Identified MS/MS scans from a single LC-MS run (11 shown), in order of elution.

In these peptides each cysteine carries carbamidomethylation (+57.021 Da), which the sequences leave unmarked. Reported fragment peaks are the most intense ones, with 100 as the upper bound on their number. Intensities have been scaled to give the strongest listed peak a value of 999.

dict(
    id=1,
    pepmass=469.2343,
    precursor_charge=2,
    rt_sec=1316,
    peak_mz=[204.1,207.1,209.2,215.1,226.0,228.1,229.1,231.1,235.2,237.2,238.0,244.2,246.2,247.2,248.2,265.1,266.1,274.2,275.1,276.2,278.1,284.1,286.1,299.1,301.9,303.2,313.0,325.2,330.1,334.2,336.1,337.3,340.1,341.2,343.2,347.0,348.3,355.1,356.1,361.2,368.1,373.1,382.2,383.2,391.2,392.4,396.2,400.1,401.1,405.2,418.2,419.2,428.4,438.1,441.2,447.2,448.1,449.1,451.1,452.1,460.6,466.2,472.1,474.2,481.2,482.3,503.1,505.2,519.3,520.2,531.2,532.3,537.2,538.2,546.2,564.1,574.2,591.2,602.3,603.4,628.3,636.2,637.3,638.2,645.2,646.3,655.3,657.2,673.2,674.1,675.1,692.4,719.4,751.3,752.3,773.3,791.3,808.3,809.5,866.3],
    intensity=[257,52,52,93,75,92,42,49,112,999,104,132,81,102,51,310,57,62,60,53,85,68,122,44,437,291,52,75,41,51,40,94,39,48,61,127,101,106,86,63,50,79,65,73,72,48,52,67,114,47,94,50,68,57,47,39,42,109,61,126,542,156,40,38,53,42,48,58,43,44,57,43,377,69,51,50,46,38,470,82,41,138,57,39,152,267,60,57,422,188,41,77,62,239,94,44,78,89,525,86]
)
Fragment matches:
- 204.1: y2
- 303.2: y3
- 466.2: y4
- 537.2: y5
- 636.2: y6
- 751.3: y7
- 866.3: y8
- 301.9: b3
- 401.1: b4
- 472.1: b5
- 791.3: b8
- 286.1: y3-NH3
- 449.1: y4-NH3
- 284.1: b3-H2O
- 383.2: b4-H2O
- 773.3: b8-H2O
- 538.2: y5 isotope
- 637.3: y6 isotope
- 752.3: y7 isotope
Call: ADDVAYVGK
Posterior probability: 99%
Formula: C41H64N10O15; Calculated mass: 936.4553 Da; Matched intensity: 25%; Bonds covered: 8 of 8; Species: Bacillus subtilis; Observed mass: 936.454 Da; Residues whose order the peaks leave open: none

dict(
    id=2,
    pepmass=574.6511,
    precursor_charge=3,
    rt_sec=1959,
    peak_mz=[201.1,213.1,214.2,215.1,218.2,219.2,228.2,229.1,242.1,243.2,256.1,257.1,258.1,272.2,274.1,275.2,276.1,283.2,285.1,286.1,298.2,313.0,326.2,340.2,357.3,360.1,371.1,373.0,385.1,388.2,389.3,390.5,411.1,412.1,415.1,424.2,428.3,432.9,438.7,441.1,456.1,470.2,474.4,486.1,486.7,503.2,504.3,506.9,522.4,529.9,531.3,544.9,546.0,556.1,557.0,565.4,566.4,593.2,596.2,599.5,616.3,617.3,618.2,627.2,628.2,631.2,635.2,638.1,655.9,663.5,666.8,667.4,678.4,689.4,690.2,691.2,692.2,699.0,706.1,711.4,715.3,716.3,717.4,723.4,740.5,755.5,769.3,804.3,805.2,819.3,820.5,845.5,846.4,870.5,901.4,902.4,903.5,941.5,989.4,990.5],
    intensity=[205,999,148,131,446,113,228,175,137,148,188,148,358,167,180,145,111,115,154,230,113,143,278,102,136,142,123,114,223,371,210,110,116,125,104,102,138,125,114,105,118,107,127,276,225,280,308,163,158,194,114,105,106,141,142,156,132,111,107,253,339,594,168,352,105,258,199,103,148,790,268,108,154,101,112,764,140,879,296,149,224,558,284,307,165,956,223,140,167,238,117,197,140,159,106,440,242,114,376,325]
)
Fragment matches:
- 218.2: y2
- 691.2: y7
- 804.3: y8
- 941.5: y9
- 506.9: y10²⁺
- 599.5: y13²⁺
- 663.5: y15²⁺
- 699.0: y16²⁺
- 755.5: y17²⁺
- 504.3: y17³⁺
- 213.1: b2
- 326.2: b3
- 692.2: y7 isotope
Call: VIIAGAGGAAHLPGM[Oxidation]TAAK
Posterior probability: 99%
Formula: C75H128N22O22S; Calculated mass: 1720.9294 Da; Matched intensity: 28%; Bonds covered: 9 of 18; Species: Bacillus subtilis; Observed mass: 1720.931 Da; Residues whose order the peaks leave open: V1-I2, G5-A6, G7-A9, P13-A17, A18-K19

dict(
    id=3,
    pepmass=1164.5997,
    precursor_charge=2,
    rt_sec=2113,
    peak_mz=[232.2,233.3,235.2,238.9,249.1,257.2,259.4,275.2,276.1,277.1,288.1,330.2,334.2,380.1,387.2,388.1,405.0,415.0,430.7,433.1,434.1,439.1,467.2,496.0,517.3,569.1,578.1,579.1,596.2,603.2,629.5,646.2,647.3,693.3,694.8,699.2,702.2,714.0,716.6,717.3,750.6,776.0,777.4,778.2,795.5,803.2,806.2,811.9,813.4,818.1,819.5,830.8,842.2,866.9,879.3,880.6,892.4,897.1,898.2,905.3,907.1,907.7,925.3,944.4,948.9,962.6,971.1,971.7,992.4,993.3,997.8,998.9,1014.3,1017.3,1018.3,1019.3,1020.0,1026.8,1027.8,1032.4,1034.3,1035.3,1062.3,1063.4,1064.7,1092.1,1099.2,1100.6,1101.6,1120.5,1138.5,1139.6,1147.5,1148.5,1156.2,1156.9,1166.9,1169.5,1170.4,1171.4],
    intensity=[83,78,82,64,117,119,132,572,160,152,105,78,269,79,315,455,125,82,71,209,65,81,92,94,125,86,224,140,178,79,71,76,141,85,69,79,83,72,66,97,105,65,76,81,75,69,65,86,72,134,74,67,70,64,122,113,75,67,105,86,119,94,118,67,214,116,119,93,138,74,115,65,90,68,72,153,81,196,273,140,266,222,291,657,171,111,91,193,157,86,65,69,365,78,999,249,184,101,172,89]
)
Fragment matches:
- 275.2: y2
- 388.1: y3
- 517.3: y4
- 646.2: y5
- 717.3: y6
- 1032.4: y9
- 1169.5: y10
- 866.9: y15²⁺
- 1026.8: y18²⁺
- 334.2: b3
- 433.1: b4
- 596.2: b5
- 925.3: b8
- 1062.3: b9
- 257.2: y2-H2O
- 578.1: b5-H2O
- 249.1: a2
- 434.1: b4 isotope
Call: EFGVYSELHPHTLTAEEIKK
Posterior probability: 99%
Formula: C106H162N26O33; Calculated mass: 2327.1798 Da; Matched intensity: 24%; Bonds covered: 13 of 19; Species: Bacillus subtilis; Observed mass: 2327.185 Da; Residues whose order the peaks leave open: E1-F2, S6-L8, T12-T14

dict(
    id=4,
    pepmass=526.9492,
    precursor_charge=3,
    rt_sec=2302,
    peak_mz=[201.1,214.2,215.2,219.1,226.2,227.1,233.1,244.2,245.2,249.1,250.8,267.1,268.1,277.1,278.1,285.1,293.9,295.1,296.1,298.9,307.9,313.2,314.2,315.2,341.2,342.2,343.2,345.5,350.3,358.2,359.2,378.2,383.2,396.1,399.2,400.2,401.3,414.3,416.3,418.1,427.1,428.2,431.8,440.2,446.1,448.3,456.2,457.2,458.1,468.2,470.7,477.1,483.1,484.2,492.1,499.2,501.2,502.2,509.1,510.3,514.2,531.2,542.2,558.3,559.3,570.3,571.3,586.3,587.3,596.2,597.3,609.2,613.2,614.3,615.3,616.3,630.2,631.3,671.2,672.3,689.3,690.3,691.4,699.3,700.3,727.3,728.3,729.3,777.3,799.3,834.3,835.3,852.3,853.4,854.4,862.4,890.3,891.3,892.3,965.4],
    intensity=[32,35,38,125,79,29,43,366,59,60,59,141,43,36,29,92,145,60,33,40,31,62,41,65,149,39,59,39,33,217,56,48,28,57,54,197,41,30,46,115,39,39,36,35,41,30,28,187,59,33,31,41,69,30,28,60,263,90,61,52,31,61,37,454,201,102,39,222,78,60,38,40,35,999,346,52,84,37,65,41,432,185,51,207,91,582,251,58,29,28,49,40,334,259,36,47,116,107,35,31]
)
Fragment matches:
- 244.2: y2
- 358.2: y3
- 457.2: y4
- 558.3: y5
- 689.3: y6
- 852.3: y7
- 965.4: y8
- 285.1: b3
- 400.2: b4
- 501.2: b5
- 614.3: b6
- 727.3: b7
- 890.3: b8
- 341.2: y3-NH3
- 267.1: b3-H2O
- 596.2: b6-H2O
- 586.3: a6
- 359.2: y3 isotope
- 401.3: b4 isotope
- 458.1: y4 isotope
- 502.2: b5 isotope
- 559.3: y5 isotope
- 615.3: b6 isotope
- 690.3: y6 isotope
- 728.3: b7 isotope
Call: GRADTLIYMTVNPK
Posterior probability: 99%
Formula: C69H115N19O21S; Calculated mass: 1577.8236 Da; Matched intensity: 60%; Bonds covered: 10 of 13; Observed mass: 1577.826 Da; Residues whose order the peaks leave open: G1-A3, P13-K14

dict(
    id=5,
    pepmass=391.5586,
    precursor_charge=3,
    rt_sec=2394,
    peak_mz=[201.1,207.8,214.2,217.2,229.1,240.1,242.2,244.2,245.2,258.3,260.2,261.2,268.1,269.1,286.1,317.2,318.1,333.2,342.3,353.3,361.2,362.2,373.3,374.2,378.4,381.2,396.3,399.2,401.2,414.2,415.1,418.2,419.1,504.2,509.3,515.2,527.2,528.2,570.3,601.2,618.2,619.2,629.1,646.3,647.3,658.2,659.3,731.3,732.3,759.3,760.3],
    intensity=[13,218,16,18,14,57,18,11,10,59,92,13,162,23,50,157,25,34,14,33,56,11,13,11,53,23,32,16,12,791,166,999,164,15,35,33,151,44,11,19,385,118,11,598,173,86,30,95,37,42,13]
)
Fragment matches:
- 260.2: y2
- 317.2: y3
- 414.2: y4
- 207.8: y4²⁺
- 527.2: y5
- 658.2: y6
- 378.4: y7²⁺
- 361.2: b3
- 418.2: b4
- 515.2: b5
- 258.3: b5²⁺
- 646.3: b6
- 759.3: b7
- 396.3: y4-H2O
- 333.2: a3
- 362.2: b3 isotope
- 415.1: y4 isotope
- 419.1: b4 isotope
- 528.2: y5 isotope
- 647.3: b6 isotope
- 659.3: y6 isotope
- 760.3: b7 isotope
Call: RGFGPMLPGIK
Posterior probability: 99%
Formula: C54H89N15O12S; Calculated mass: 1171.6536 Da; Matched intensity: 76%; Bonds covered: 7 of 10; Species: Bacillus subtilis; Observed mass: 1171.654 Da; Residues whose order the peaks leave open: R1-F3, I10-K11

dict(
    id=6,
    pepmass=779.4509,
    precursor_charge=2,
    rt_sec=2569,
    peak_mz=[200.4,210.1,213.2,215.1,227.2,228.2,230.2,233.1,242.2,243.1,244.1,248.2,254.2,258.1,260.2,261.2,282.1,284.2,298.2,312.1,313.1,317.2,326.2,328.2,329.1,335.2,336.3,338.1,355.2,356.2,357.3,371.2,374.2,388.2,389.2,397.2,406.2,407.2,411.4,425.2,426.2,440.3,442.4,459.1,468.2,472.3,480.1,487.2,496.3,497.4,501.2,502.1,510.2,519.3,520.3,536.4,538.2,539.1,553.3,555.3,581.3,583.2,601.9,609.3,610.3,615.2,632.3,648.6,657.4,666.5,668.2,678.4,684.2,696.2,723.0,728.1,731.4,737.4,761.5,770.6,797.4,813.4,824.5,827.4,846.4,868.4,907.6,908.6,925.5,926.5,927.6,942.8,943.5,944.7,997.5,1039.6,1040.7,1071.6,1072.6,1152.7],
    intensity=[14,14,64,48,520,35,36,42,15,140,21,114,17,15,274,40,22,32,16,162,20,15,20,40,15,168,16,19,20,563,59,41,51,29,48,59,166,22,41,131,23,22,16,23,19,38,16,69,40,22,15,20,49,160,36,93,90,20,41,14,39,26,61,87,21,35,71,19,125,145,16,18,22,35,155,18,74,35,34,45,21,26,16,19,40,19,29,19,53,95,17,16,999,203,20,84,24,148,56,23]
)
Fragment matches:
- 248.2: y2
- 335.2: y3
- 406.2: y4
- 519.3: y5
- 632.3: y6
- 731.4: y7
- 846.4: y8
- 943.5: y9
- 472.3: y9²⁺
- 1071.6: y10
- 536.4: y10²⁺
- 601.9: y11²⁺
- 666.5: y12²⁺
- 723.0: y13²⁺
- 227.2: b2
- 356.2: b3
- 487.2: b4
- 827.4: b7
- 926.5: b8
- 1039.6: b9
- 1152.7: b10
- 230.2: y2-H2O
- 388.2: y4-H2O
- 389.2: y4-NH3
- 925.5: y9-H2O
- 657.4: y12-H2O²⁺
- 328.2: a3
- 357.3: b3 isotope
- 407.2: y4 isotope
- 520.3: y5 isotope
- 927.6: b8 isotope
- 944.7: y9 isotope
- 1040.7: b9 isotope
- 1072.6: y10 isotope
Call: ILEMKPDVILASTK
Posterior probability: 99%
Formula: C70H124N16O21S; Calculated mass: 1556.8848 Da; Matched intensity: 65%; Bonds covered: 12 of 13; Species: Bacillus subtilis; Observed mass: 1556.887 Da; Residues whose order the peaks leave open: T13-K14

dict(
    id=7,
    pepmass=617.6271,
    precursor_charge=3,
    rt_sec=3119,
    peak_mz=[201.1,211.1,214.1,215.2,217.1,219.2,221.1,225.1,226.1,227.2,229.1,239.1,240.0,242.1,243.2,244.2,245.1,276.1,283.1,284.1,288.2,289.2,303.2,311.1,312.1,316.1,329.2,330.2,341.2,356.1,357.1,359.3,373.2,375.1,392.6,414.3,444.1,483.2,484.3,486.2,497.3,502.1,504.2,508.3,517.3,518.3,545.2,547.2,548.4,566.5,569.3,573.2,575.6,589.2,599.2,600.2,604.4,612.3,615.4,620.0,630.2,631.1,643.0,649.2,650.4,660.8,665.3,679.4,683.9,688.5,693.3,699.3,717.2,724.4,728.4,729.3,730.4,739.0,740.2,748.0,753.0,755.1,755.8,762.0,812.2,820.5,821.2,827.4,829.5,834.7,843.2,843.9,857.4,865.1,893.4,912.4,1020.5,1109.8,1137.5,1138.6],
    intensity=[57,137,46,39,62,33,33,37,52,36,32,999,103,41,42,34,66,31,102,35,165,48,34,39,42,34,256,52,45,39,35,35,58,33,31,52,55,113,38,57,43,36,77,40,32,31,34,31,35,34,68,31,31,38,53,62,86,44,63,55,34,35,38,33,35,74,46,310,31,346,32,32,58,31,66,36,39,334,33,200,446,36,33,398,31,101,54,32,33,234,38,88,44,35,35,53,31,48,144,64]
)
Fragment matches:
- 329.2: y2
- 604.4: y4
- 1020.5: y7
- 239.1: b2
- 483.2: b4
- 688.5: b11²⁺
- 762.0: b12²⁺
- 679.4: b11-H2O²⁺
- 753.0: b12-H2O²⁺
- 211.1: a2
- 484.3: b4 isotope
Call: HTPFFSNYRPQFYF
Posterior probability: 99%
Formula: C92H115N21O21; Calculated mass: 1849.8576 Da; Matched intensity: 39%; Bonds covered: 6 of 13; Species: Bacillus subtilis; Observed mass: 1849.859 Da; Residues whose order the peaks leave open: H1-T2, P3-F4, F5-N7, Y8-P10, Y13-F14

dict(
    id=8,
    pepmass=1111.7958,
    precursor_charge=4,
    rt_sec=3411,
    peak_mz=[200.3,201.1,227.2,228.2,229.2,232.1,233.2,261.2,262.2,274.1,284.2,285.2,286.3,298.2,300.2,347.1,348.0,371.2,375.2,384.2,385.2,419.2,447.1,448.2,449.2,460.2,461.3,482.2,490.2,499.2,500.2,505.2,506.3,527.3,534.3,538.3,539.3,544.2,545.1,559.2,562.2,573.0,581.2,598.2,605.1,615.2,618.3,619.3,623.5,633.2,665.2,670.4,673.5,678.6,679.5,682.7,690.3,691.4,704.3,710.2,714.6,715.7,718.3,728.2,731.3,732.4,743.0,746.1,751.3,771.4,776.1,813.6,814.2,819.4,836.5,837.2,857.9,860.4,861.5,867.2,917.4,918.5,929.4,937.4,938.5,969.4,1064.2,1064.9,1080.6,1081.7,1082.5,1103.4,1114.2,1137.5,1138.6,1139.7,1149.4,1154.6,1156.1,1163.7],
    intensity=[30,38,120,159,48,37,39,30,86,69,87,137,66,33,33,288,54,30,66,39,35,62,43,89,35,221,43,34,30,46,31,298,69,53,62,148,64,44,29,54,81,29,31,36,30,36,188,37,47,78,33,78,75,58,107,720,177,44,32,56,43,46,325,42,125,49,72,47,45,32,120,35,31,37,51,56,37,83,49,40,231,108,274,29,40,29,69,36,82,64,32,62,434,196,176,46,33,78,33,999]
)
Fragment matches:
- 448.2: y4
- 505.2: y5
- 618.3: y6
- 731.3: y7
- 860.4: y8
- 917.4: y9
- 1137.5: y11
- 682.7: y13²⁺
- 261.2: b2
- 562.2: b5
- 690.3: b6
- 718.3: y14²⁺ or b12-H2O²⁺
- 1080.6: y10 or b9-NH3
- 506.3: y5 isotope
- 619.3: y6 isotope
- 691.4: b6 isotope
- 732.4: y7 isotope
- 861.5: y8 isotope
- 918.5: y9 isotope
- 1138.6: y11 isotope
Call: YPTSLKPFYMQPASDREDVVLCADLIAPEGYGEIIGGSER
Posterior probability: 98%
Formula: C197H303N49O64S2; Calculated mass: 4443.1403 Da; Matched intensity: 34%; Bonds covered: 11 of 39; Species: Bacillus subtilis; Observed mass: 4443.154 Da; Residues whose order the peaks leave open: Y1-P2, T3-L5, P7-A27, P28-E29, G30-Y31, G37-R40

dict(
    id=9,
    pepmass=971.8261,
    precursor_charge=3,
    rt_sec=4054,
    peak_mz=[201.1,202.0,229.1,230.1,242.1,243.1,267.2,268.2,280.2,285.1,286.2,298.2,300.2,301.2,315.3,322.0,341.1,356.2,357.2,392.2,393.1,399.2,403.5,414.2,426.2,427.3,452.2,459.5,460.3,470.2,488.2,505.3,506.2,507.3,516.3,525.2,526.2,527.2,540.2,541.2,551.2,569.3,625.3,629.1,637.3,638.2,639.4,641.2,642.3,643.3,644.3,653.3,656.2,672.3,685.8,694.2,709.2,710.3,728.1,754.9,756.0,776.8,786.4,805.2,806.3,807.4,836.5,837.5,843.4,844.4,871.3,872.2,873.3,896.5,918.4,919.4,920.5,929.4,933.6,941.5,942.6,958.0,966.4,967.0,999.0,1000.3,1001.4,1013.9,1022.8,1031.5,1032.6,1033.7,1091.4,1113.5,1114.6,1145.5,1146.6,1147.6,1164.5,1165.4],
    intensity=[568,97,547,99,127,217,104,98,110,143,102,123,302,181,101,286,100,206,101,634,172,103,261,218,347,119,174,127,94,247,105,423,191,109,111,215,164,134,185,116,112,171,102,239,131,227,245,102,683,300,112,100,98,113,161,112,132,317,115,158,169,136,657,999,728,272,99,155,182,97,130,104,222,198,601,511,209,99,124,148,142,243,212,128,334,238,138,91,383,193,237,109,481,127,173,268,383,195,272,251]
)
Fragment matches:
- 392.2: y3
- 505.3: y4
- 642.3: y5
- 805.2: y6
- 918.4: y7
- 1031.5: y8
- 1145.5: y9
- 836.5: y14²⁺
- 229.1: b2
- 300.2: b3
- 488.2: b5
- 1113.5: b10
- 672.3: b12²⁺
- 470.2: b5-H2O
- 569.3: b6-H2O
- 201.1: a2
- 393.1: y3 isotope
- 506.2: y4 isotope
- 643.3: y5 isotope
Call: DLASTVFHELETPSIQNLIYHIGCR
Posterior probability: 99%
Formula: C129H201N35O40S; Calculated mass: 2912.4491 Da; Matched intensity: 31%; Bonds covered: 13 of 24; Species: Bacillus subtilis; Observed mass: 2912.456 Da; Residues whose order the peaks leave open: D1-L2, S4-T5, V6-L10, P13-Q16, G23-R25

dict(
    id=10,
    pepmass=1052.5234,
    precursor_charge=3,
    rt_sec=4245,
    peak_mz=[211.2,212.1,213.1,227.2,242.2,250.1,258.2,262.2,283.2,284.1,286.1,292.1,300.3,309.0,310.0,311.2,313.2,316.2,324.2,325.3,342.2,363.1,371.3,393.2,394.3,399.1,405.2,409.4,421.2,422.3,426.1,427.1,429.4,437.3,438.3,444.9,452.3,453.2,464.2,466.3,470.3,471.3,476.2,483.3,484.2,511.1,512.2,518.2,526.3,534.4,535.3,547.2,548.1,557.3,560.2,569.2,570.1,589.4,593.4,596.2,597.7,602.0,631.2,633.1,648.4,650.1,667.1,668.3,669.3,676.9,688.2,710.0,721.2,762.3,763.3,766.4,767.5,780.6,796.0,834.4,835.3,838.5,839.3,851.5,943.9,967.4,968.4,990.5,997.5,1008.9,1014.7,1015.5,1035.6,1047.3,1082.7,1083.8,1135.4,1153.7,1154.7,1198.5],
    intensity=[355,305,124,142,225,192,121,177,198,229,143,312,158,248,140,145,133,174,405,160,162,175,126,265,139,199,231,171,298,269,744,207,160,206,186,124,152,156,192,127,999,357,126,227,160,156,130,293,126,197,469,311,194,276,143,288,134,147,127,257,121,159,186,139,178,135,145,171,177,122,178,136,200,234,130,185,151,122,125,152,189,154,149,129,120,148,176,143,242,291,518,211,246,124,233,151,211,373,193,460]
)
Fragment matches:
- 262.2: y2
- 393.2: y3
- 464.2: y4
- 593.4: y5
- 721.2: y6
- 834.4: y7
- 997.5: y8
- 1014.7: y27³⁺
- 535.3: b5
- 648.4: b6
- 292.1: b3-NH3
- 405.2: b4-NH3
Call: NPPLLILDEATSALDLESEHYIQEAMDK
Posterior probability: 90%
Formula: C138H219N33O49S; Calculated mass: 3154.5380 Da; Matched intensity: 15%; Bonds covered: 10 of 27; Species: Bacillus subtilis; Observed mass: 3154.548 Da; Residues whose order the peaks leave open: P2-L5, L7-H20, D27-K28

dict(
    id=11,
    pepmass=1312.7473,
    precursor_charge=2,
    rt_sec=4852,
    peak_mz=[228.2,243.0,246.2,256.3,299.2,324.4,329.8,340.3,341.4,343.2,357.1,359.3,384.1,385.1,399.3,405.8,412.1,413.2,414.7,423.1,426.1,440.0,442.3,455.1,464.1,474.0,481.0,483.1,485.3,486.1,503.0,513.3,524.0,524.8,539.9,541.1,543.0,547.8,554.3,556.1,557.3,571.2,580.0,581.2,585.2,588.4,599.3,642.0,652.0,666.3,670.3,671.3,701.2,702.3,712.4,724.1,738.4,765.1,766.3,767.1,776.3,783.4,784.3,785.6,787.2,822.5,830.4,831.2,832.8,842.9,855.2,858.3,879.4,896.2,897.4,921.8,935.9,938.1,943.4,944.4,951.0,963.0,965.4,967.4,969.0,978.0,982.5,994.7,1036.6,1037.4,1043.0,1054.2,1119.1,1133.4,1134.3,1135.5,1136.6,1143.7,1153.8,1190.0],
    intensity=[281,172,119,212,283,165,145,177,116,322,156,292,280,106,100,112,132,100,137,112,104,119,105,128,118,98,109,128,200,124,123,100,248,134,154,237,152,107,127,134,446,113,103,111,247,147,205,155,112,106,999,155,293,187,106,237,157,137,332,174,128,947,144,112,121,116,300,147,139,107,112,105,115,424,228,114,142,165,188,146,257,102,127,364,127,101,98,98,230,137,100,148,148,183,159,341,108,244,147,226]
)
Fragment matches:
- 246.2: y2
- 359.3: y3
- 588.4: y5
- 701.2: y6
- 830.4: y7
- 943.4: y8
- 1143.7: y10
- 299.2: b3
- 412.1: b4
- 541.1: b5
- 670.3: b6
- 783.4: b7
- 896.2: b8
- 967.4: b9
- 766.3: b7-NH3
- 879.4: b8-NH3
- 1036.6: b10-H2O
- 1135.5: b11-H2O
- 384.1: a4
- 513.3: a5
- 671.3: b6 isotope
- 767.1: b7-NH3 isotope
- 784.3: b7 isotope
- 831.2: y7 isotope
- 897.4: b8 isotope
Call: ALNIEEIIASVKEATVLELNDLVK
Posterior probability: 99%
Formula: C117H202N28O39; Calculated mass: 2623.4684 Da; Matched intensity: 40%; Bonds covered: 14 of 23; Species: Bacillus subtilis; Observed mass: 2623.480 Da; Residues whose order the peaks leave open: A1-N3, S10-A14, T15-V16, N20-D21, V23-K24

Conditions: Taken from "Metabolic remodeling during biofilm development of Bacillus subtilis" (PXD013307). The origin of the sample is Bacillus subtilis subsp. subtilis NCIB 3610 = ATCC 6051 = DSM 10. Sample conditions: strain: NCIB 3610; material: pellicle biofilm cells; time: 28 h. Digestion: trypsin. Precursor fragmentation: HCD. Fragment tolerance: 0.5 m/z.